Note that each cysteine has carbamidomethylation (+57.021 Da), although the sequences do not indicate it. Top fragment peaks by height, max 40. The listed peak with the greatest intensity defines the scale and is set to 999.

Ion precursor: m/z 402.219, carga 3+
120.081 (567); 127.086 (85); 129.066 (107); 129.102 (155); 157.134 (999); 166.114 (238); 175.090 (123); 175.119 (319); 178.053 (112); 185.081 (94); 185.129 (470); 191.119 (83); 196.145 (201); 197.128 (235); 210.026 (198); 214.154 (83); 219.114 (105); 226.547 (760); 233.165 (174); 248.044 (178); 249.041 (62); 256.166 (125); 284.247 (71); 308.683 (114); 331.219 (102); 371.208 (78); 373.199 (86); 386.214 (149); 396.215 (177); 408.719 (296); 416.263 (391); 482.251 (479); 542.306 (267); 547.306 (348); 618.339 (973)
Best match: QIFAELGDRR
Posterior probability: 99%
Modifications: none | Share of listed intensity explained: 28% | Bond coverage: 6 of 9 | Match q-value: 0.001 | Order not fixed by the main ion series: Q1-I2, L6-D8
What each peak is:
175.119,y1 +R
331.219,y2 +R
166.114,y2 2+
308.683,y5 2+ +LGD
373.199,y6 2+ +E
408.719,y7 2+ +A
482.251,y8 2+ +F
371.208,b3-H2O
214.154,a2
396.215,precursor-H2O 3+
120.081,imm. F

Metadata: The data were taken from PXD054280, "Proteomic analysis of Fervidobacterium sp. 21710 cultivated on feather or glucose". Digestion protease: trypsin. The instrument was Orbitrap Exploris 480.